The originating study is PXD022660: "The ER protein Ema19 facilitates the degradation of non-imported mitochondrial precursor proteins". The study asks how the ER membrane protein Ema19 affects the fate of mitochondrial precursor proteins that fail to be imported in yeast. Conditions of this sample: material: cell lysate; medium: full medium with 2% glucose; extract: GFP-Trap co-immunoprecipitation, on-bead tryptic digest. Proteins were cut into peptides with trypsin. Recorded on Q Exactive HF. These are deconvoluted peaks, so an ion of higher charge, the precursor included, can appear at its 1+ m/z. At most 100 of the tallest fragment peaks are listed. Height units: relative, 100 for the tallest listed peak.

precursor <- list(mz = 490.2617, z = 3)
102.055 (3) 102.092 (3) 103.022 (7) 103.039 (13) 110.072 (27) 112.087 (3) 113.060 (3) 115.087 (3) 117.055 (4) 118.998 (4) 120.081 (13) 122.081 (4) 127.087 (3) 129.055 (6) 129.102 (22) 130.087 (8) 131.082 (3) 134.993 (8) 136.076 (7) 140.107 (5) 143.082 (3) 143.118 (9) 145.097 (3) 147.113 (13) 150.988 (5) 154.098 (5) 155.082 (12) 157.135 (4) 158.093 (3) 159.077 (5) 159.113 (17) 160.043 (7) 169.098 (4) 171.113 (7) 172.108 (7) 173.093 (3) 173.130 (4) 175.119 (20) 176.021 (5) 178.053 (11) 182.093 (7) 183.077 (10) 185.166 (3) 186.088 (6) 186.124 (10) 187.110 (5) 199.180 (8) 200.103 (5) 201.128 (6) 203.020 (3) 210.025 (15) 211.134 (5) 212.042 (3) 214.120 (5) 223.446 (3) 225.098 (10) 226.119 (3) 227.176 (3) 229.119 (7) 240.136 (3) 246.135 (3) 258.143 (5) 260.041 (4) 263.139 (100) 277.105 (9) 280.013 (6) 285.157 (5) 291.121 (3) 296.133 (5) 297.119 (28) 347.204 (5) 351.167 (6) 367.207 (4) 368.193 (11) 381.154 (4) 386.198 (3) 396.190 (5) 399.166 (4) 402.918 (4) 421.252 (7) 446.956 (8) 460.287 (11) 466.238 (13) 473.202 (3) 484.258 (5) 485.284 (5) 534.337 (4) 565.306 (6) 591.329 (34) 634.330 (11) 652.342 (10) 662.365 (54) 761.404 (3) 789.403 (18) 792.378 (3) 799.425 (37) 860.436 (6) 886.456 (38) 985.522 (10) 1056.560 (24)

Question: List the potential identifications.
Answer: QANVAVSHAMLATR
Estimated probability: 99%
Competing matches: n/a

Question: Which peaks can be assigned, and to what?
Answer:
110.07 imm(H)
112.09 imm(R-NH3)
143.12 internal VA-CO
145.10 internal AT-CO
155.08 internal AT-H2O
158.09 y1-NH3
171.11 internal VA
172.11 a2
173.09 internal AT
175.12 y1
182.09 b2-H2O
183.08 b2-NH3
186.09 internal AN
186.12 internal NV-CO
200.10 b2
214.12 internal NV
225.10 internal SH
240.14 internal AVS-H2O
258.14 internal AVS
285.16 internal ANV
296.13 b3-H2O
297.12 b3-NH3
347.20 y3
396.19 b4-NH3
460.29 y4
466.24 b5-H2O
565.31 b6-H2O
591.33 y5
652.34 b7-H2O
662.37 y6
789.40 b8-H2O
799.43 y7
860.44 b9-H2O
886.46 y8
985.52 y9
1056.56 y10

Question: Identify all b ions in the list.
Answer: b2.